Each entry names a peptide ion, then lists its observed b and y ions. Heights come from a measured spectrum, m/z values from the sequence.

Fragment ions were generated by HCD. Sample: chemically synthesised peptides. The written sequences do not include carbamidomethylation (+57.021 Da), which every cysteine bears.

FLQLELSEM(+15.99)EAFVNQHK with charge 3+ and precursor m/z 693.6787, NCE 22
147.113	2	y1
261.160	49	b2
263.640	1	y4^2
284.172	2	y2
386.709	2	y6^2
389.218	44	b3
412.230	2	y3
422.227	2	y7^2
486.749	1	y8^2
502.302	10	b4
526.273	8	y4
560.266	7	y9^2
624.788	7	y10^2
625.342	5	y5
631.345	10	b5
668.304	42	y11^2
724.846	45	y12^2
744.429	6	b6
772.410	9	y6
789.367	57	y13^2
831.461	1	b7
843.447	4	y7
845.909	92	y14^2
909.938	100	y15^2
960.504	1	b8
966.480	7	y16^2
972.490	3	y8
1119.525	1	y9
1248.568	1	y10
1307.619	1	b11
1335.600	1	y11

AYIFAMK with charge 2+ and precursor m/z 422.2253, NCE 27
147.113	9	y1
235.108	32	b2
278.153	17	y2
305.175	4	y5^2
348.192	3	b3
349.190	19	y3
386.707	2	y6^2
495.260	2	b4
496.259	49	y4
566.297	1	b5
609.343	100	y5
772.406	15	y6

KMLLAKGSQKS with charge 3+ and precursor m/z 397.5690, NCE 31
106.050	22	y1
234.145	55	y2
260.143	14	b2
317.680	18	y6^2
373.227	32	b3
409.740	31	y8^2
466.282	35	y9^2
486.311	33	b4
506.257	100	y5
531.802	27	y10^2
557.348	31	b5
634.352	58	y6
705.389	50	y7
818.473	50	y8

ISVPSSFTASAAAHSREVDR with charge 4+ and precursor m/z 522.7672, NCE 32
175.119	38	y1
201.123	32	b2
371.192	4	y10^3
400.202	5	y11^3
449.728	3	y7^2
485.247	11	y8^2
518.257	3	y4
520.765	37	y9^2
556.284	24	y10^2
571.309	4	b6
596.959	76	y17^3
599.800	86	y11^2
600.308	59	b18^3
629.982	3	y18^3
635.318	100	y12^2
685.842	78	y13^2
759.376	30	y14^2
802.892	74	y15^2
846.408	81	y16^2
894.935	24	y17^2

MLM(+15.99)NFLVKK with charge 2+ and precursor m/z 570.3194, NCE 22
147.113	59	y1
245.132	57	b2
275.208	58	y2
448.257	43	y7^2
487.360	17	y4
504.799	76	y8^2
653.279	21	b5
748.472	36	y6
865.431	65	b7
895.507	100	y7
1008.591	26	y8

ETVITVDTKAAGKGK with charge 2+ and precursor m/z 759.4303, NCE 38
147.113	100	y1
204.134	68	y2
231.098	74	b2
330.166	50	b3
460.288	46	y5
531.325	68	y6
760.468	68	y8
875.495	56	y9
974.563	48	y10
1075.611	88	y11

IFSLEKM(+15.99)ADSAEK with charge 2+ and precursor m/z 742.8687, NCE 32
147.113	54	y1
261.160	80	b2
276.155	35	y2
347.193	16	y3
348.192	61	b3
434.225	80	y4
448.213	15	y8^2
461.276	4	b4
512.734	5	y9^2
549.251	19	y5
569.276	26	y10^2
569.776	12	b10^2
590.318	11	b5
612.792	100	y11^2
620.289	37	y6
686.327	82	y12^2
718.413	3	b6
767.324	41	y7
865.449	4	b7
895.419	50	y8
1024.462	50	y9
1051.513	18	b9
1137.546	20	y10
1138.545	5	b10
1224.578	69	y11
1338.625	11	b12

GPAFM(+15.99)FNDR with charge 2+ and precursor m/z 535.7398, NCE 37
155.081	100	b2
175.119	42	y1
226.119	42	b3
276.132	1	y4^2
290.146	4	y2
349.650	1	y5^2
373.187	2	b4
404.189	11	y3
423.184	2	y6^2
507.229	7	y8^2
520.222	1	b5
551.257	49	y4
698.293	24	y5
845.361	26	y6
916.398	24	y7

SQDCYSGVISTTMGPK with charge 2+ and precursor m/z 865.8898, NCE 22
216.098	38	b2
301.187	11	y3
331.125	26	b3
491.155	18	b4
533.275	11	y5
634.323	11	y6
654.219	27	b5
721.355	56	y7
741.251	13	b6
758.345	11	y14^2
834.439	84	y8
897.341	23	b8
933.507	20	y9
990.529	55	y10
1010.425	22	b9
1077.561	100	y11
1240.624	50	y12
1400.655	18	y13
1430.593	10	b13
1515.682	52	y14

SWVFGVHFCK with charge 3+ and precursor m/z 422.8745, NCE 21
147.113	7	y1
274.119	45	b2
307.143	3	y2
373.187	4	b3
374.184	11	y6^2
447.718	48	y7^2
454.212	5	y3
497.252	100	y8^2
590.292	6	y9^2
591.271	8	y4
747.361	23	y6
894.429	6	y7

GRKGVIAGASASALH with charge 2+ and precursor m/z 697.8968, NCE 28
156.077	100	y1
214.130	3	b2
269.161	19	y2
340.198	4	y3
427.230	5	y4
449.267	2	b10^2
484.785	5	b11^2
528.301	5	b12^2
563.820	15	b13^2
585.299	2	y6
611.399	4	b6
620.362	24	b14^2
682.436	3	b7
713.358	3	y8
739.457	2	b8
784.395	3	y9
810.494	3	b9
897.479	2	y10
968.564	6	b11
1055.596	4	b12
1126.633	21	b13
1181.664	4	y13
1239.717	77	b14

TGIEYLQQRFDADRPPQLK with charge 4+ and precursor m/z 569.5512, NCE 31
147.113	96	y1
159.076	65	b2
260.197	23	y2
369.735	41	y6^2
448.246	11	y11^3
462.767	84	y8^2
533.618	13	y13^3
545.288	12	b9^2
571.313	36	y14^3
582.361	16	y5
625.667	100	y15^3
668.681	41	y16^3
671.865	15	y11^2
676.336	16	b11^2
677.350	20	b6
710.364	27	b18^3
725.383	55	y18^3
735.894	39	y12^2
799.924	57	y13^2
805.409	21	b7
856.466	88	y14^2
937.997	82	y15^2
944.471	15	b16^2
1002.518	15	y16^2

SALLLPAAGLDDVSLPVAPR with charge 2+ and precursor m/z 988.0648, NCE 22
175.119	2	y1
272.172	12	y2
343.209	10	y3
385.245	44	b4
498.329	56	b5
539.330	43	y5
595.381	2	b6
652.414	5	y6
737.456	13	b8
739.404	70	y15^2
794.477	3	b9
795.946	16	y16^2
838.515	3	y8
852.488	3	y17^2
907.561	3	b10
953.541	3	y9
1022.588	2	b11
1068.568	8	y10
1137.615	2	b12
1181.652	4	y11
1236.683	3	b13
1238.674	21	y12
1309.711	10	y13
1323.715	3	b14
1380.748	4	y14
1436.800	13	b15
1477.801	100	y15
1590.885	5	y16
1632.921	3	b17
1703.958	2	b18
1703.969	2	y17